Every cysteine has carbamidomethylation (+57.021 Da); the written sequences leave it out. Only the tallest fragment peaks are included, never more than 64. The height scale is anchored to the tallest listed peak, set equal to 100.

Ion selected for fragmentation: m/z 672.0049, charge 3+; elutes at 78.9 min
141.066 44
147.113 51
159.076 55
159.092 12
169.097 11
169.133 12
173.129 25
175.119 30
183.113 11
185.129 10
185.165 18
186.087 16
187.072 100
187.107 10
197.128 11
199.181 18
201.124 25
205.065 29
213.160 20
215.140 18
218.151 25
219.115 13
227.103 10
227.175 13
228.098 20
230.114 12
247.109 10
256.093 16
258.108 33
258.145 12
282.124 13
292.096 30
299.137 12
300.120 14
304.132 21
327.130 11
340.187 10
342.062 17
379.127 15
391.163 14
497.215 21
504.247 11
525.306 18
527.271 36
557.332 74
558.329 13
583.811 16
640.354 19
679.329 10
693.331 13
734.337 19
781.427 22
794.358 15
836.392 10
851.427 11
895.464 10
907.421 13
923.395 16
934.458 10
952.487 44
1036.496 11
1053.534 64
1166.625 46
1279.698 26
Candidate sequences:
* ADASSGM[+15.9949]VLLTGNSHPELAK (near certain, 99%)
PTMs: oxidation on M7; Monoisotopic mass: 2012.9837 Da; Mass error: +4.5 ppm; Intensity explained: 68%; Cleavages seen: 11 of 19; Source protein: Ribose-phosphate pyrophosphokinase N-terminal domain-containing protein (CELE_W04G3.5, Q23166); Location: 5-24; Species: Caenorhabditis elegans; Order not fixed by the main ion series: A1-D2, S4-V8, S14-H15, P16-L18
Ion assignments: y1+ = 147.113 | a2+ = 159.076 | int. LA = 185.129 | int. VL-CO = 185.165 | b2+ = 187.072 | int. LT-H2O = 197.128 | int. LL-CO = 199.181 | y2-NH3+ = 201.124 | int. GM[+15.9949] = 205.065 | int. VL = 213.160 | int. LT = 215.140 | y2+ = 218.151 | int. M[+15.9949]V-CO = 219.115 | int. PE = 227.103 | int. LL = 227.175 | a3+ = 230.114 | int. M[+15.9949]V = 247.109 | b3+ = 258.108 | int. SGM[+15.9949] = 292.096 | int. GM[+15.9949]V = 304.132 | b4-H2O+ = 327.130 | int. PEL = 340.187 | int. SSGM[+15.9949] = 379.127 | int. SGM[+15.9949]V = 391.163 | y10++ = 527.271 | y5+ = 557.332 | y11++ = 583.811 | y12++ = 640.354 | y7+ = 781.427 | y8+ = 895.464 | b19++ = 934.458 | y9+ = 952.487 | y10-NH3+ = 1036.496 | y10+ = 1053.534 | y11+ = 1166.625 | y12+ = 1279.698

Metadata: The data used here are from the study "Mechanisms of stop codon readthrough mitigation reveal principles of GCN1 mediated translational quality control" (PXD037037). The study covers Caenorhabditis elegans and Homo sapiens. enzyme=trypsin. MS instrument: Q Exactive HF | fragmentation: HCD.